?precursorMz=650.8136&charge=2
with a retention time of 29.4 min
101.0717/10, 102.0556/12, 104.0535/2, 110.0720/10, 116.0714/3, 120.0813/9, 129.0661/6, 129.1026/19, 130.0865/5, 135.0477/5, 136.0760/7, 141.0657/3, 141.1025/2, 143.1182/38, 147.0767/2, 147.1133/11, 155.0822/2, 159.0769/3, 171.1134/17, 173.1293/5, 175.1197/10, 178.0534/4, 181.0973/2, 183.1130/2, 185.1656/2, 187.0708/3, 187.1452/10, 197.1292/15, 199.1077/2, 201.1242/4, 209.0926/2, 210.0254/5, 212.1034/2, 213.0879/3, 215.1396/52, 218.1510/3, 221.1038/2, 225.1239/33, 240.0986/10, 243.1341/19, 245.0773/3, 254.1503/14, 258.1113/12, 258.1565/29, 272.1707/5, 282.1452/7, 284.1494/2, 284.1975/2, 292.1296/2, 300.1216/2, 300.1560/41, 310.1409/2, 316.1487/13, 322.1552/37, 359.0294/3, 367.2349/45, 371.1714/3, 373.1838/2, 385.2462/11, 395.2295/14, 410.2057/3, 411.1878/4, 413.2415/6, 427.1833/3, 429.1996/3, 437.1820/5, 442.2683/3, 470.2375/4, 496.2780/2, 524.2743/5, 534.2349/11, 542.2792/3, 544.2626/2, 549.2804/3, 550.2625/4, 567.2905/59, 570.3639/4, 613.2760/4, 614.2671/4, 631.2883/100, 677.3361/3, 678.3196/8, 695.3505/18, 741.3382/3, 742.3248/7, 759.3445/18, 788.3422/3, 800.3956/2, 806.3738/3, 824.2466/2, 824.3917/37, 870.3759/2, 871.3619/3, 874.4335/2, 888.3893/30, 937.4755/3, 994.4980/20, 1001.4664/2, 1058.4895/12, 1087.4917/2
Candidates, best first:
- ELGIEQPPDM[Oxidation]R, probability 0.99
Elemental formula: C54H89N15O20S
Precursor error: -0.2 ppm
Intensity explained: 72%
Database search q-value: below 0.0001
Source protein: 4-hydroxy-3-methoxy-5-polyprenylbenzoate decarboxylase (COQ4, A0A2H3GTG2)
Position in protein: 253-263
Measured neutral mass: 1299.613 Da
Order not shown by the fragments: E1-L2
Peak labels: 175.1197: y_1, 322.1552: y_2, 437.1820: y_3, 534.2349: y_4, 631.2883: y_5, 316.1487: y_5^2, 759.3445: y_6, 888.3893: y_7, 1001.4664: y_8, 1058.4895: y_9, 243.1341: b_2, 300.1560: b_3, 413.2415: b_4, 542.2792: b_5, 258.1565: y_2-CH4SO, 373.1838: y_3-CH4SO, 470.2375: y_4-CH4SO, 567.2905: y_5-CH4SO, 613.2760: y_5-H2O, 614.2671: y_5-NH3, 284.1494: y_5-CH4SO^2, 695.3505: y_6-CH4SO, 741.3382: y_6-H2O, 742.3248: y_6-NH3, 371.1714: y_6-H2O^2, 824.3917: y_7-CH4SO, 870.3759: y_7-H2O, 871.3619: y_7-NH3, 937.4755: y_8-CH4SO, 994.4980: y_9-CH4SO, 225.1239: b_2-H2O, 282.1452: b_3-H2O, 395.2295: b_4-H2O, 524.2743: b_5-H2O, 102.0556: a_1, 215.1396: a_2, 385.2462: a_4, 143.1182: int LG-CO, 171.1134: int LG, 213.0879: int PD, 240.0986: int EQ-H2O, 258.1113: int EQ, 284.1975: int LGI, 310.1409: int PPD, 101.0717: Imm-Q, 104.0535: Imm-M

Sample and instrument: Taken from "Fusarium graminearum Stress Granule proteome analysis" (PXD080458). Origin (species): Fusarium graminearum. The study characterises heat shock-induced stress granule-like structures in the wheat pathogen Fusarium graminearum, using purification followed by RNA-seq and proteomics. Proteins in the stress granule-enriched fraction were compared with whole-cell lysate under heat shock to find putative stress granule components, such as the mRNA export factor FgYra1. Sample details: extract: stress granule-enriched fraction. Digested with trypsin. MS/MS acquired on Q Exactive.